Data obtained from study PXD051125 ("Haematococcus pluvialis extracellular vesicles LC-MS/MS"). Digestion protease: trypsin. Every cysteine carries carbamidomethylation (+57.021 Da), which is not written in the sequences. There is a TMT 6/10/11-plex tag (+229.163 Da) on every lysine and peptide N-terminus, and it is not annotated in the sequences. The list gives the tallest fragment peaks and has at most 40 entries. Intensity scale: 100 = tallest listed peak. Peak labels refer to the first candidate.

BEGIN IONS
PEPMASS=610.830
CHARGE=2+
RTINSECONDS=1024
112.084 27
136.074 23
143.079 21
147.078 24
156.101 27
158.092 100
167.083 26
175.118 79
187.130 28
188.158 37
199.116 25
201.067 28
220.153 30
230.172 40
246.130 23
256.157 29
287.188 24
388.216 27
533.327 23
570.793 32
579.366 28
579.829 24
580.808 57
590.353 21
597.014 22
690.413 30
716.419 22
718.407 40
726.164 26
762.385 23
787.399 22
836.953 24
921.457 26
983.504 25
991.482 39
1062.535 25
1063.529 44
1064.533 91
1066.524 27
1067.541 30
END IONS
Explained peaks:
y(1) +R 175.118
y(7) 787.399
b(1) +G 287.188
b(3) +FV 533.327
b(4) +G 590.353
b(5) +Q 718.407
y(1)-NH3 158.092
a(5) 690.413
Candidate: GFVGQEQAR - 99%
Modified residues: only the fixed ones
Elemental formula: C50[13C]4H86N15[15N]O16
Theoretical neutral mass: 1219.6512 Da
Matched intensity: 26%
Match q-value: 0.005
Precursor neutral mass: 1219.645 Da
Residues whose order the peaks leave open: E6-A8